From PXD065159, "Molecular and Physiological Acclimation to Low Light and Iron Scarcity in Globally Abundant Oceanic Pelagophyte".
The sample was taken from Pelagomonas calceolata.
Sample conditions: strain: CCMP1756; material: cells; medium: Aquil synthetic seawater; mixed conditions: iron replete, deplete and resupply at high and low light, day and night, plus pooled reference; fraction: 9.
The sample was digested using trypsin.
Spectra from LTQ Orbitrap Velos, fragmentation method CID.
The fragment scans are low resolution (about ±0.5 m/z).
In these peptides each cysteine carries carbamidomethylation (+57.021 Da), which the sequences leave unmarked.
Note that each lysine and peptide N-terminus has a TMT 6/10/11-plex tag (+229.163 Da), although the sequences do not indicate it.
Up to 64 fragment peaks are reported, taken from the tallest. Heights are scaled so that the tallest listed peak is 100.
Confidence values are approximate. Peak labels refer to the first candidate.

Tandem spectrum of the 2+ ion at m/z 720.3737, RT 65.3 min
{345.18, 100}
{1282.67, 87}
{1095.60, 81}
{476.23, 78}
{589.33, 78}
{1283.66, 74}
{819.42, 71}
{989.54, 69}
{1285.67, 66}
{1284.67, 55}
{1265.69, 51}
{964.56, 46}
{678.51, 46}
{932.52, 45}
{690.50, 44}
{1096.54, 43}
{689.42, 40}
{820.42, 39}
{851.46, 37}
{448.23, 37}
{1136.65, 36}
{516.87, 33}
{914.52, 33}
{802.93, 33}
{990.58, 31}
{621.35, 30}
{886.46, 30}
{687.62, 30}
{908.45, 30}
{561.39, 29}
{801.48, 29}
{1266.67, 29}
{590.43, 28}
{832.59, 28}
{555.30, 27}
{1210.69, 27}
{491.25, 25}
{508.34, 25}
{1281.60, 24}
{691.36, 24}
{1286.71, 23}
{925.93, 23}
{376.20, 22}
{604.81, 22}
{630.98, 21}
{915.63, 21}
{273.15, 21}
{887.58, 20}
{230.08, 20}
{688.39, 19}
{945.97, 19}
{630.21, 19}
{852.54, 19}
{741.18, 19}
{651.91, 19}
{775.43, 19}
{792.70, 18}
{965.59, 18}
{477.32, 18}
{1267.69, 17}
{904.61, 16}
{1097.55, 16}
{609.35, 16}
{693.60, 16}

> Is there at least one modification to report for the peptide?
None.

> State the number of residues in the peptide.
10 amino acid residues.

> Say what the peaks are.
345.18	b1
448.23	a2
476.23	b2
477.32	b2 isotope
491.25	y4-NH3
508.34	y4
561.39	a3
589.33	b3
590.43	b3 isotope
621.35	y5
801.48	b5-H2O
819.42	b5
820.42	b5 isotope
851.46	y7
852.54	y7 isotope
914.52	b6-H2O
915.63	b6-H2O isotope
932.52	b6
964.56	y8
965.59	y8 isotope
989.54	b7
990.58	b7 isotope
1095.60	y9
1096.54	y9 isotope
1136.65	b8
1265.69	b9
1266.67	b9 isotope

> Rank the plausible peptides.
DMLETLGFER (99%)

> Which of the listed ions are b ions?
b1, b2, b3, b5, b6, b7, b8 and b9.

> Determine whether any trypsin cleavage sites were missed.
Missed cleavages: none.